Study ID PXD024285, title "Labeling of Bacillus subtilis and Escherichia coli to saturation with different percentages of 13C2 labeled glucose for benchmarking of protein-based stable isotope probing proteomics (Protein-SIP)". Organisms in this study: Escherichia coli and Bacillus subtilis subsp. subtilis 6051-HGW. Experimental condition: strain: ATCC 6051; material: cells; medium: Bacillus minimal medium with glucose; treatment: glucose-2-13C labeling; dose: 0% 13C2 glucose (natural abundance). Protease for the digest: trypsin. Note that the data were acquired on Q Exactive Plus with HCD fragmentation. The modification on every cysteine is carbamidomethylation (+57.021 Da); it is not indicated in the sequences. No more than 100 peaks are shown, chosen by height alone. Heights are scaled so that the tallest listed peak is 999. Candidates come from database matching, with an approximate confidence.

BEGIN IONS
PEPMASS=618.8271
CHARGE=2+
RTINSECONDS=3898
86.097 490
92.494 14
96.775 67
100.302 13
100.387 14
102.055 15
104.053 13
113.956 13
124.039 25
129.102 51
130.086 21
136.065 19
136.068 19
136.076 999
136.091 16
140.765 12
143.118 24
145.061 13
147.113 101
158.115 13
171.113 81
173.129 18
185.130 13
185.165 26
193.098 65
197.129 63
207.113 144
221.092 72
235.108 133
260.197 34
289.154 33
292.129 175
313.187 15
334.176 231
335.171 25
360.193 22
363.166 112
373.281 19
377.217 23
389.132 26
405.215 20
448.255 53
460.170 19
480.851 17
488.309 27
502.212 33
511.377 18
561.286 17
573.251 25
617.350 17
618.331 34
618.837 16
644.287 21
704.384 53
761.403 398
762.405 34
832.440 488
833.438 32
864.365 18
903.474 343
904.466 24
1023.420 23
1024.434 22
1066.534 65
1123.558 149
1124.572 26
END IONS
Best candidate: IGYAAGSEDIIK (confidence 0.99)
Modifications: none | Calculated mass: 1235.6398 Da | Precursor error: -0.1 ppm | Share of listed intensity explained: 84% | Bond coverage: 10 of 11 | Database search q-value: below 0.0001 | Protein match: Aspartate aminotransferase (aspB, P53001) | Residues the ladder does not order: S7-E8
Matched peaks:
136.076,imm. Y
86.097,imm. L/I
832.440,y8+
761.403,y7+
903.474,y9+
334.176,b3+
292.129,internal GYA
1123.558,y11+
207.113,internal YA-CO
235.108,internal YA
363.166,internal GYAA
147.113,y1+
171.113,b2+
221.092,internal GY
1066.534,y10+
193.098,internal GY-CO
704.384,y6+
129.102,y1-H2O+
260.197,y2+
762.405,y7+ isotope
833.438,y8+ isotope
488.309,y4+
389.132,internal GSED
143.118,a2+
377.217,a4+
130.086,y1-NH3+
405.215,b4+
373.281,y3+
864.365,b9+
102.055,imm. E
145.061,internal GS